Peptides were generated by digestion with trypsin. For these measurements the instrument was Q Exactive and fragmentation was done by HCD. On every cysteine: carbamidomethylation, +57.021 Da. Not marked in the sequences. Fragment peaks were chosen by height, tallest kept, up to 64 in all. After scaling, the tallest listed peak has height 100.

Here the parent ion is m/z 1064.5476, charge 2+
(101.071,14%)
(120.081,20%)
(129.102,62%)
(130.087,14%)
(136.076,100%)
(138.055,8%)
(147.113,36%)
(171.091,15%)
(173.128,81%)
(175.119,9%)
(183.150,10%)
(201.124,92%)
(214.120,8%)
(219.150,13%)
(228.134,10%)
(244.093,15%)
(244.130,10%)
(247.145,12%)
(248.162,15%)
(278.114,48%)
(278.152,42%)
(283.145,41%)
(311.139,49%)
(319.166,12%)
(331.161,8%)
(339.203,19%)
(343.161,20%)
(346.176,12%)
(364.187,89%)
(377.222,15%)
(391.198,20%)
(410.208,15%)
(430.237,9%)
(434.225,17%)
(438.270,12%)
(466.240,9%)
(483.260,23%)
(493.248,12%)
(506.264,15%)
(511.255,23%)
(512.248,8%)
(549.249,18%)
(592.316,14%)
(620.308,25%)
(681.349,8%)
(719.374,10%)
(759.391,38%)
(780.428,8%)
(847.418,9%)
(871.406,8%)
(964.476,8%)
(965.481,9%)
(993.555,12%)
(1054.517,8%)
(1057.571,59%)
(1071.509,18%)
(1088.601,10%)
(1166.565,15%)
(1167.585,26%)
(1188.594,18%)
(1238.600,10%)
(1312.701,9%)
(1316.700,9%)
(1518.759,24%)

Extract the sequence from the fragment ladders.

The precursor m/z of 1064.5476 at charge 2+ translates to a neutral mass of 2127.081 Da.

y series, reading in from the C-terminus, initial value water plus a proton (19.018):
y1 147.113: +128.095 = K
y2 278.152: +131.039 = M
y3 377.222: +99.070 = V
y4 506.264: +129.042 = E
y5 620.308: +114.044 = N
y6 719.374: +99.066 = V
y7 847.418: +128.044 = Q
y9 1057.571: +210.153 = a gap consistent with L/I + P
y10 1188.594: +131.023 = M
y11 1316.700: +128.106 = K
y13 1518.759: +202.059 = a gap consistent with A + M, or D + S
Between the last y ion and the whole peptide (MH+): 609.33 = a stretch of undetermined residues

Series: b; read from: N-terminus; start: a proton (1.007):
b2 201.124: +200.117 = a gap consistent with L/I + S, or T + V
b3 364.187: +163.063 = Y
b4 511.255: +147.068 = F
b? 1071.509: +560.254 = a stretch of undetermined residues

b 511.255 plus y 1518.759 differs from the neutral mass plus two protons by 99.08 = V

These steps get as far as (200.117 Da)YFV(202.059 Da)KM(210.153 Da)QVNEVMK, leaving the gaps open.

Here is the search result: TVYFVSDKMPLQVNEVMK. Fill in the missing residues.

Gap 200.117 -> TV (200.116)
Gap 202.059 -> SD (202.059)
Gap 210.153 -> PL (210.137)
The whole peptide comes to 2127.074 Da, against 2127.081 measured.

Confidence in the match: confident, 99%
Peaks accounted for:
147.113	y1
278.152	y2
377.222	y3
506.264	y4
620.308	y5
719.374	y6
847.418	y7
1057.571	y9
1188.594	y10
1316.700	y11
1518.759	y13
964.476	y16 2+
201.124	b2
364.187	b3
511.255	b4
1071.509	b9
129.102	y1-H2O
130.087	y1-NH3
346.176	b3-H2O
493.248	b4-H2O
592.316	b5-H2O
173.128	a2
483.260	a4
214.120	int. VN
219.150	int. FV-CO
228.134	int. QV
244.093	int. NE
244.130	int. DK
247.145	int. FV
283.145	int. YF-CO
311.139	int. YF
331.161	int. SDK
339.203	int. PLQ
343.161	int. VNE
410.208	int. VYF
438.270	int. PLQV
101.071	imm. Q
120.081	imm. F
136.076	imm. Y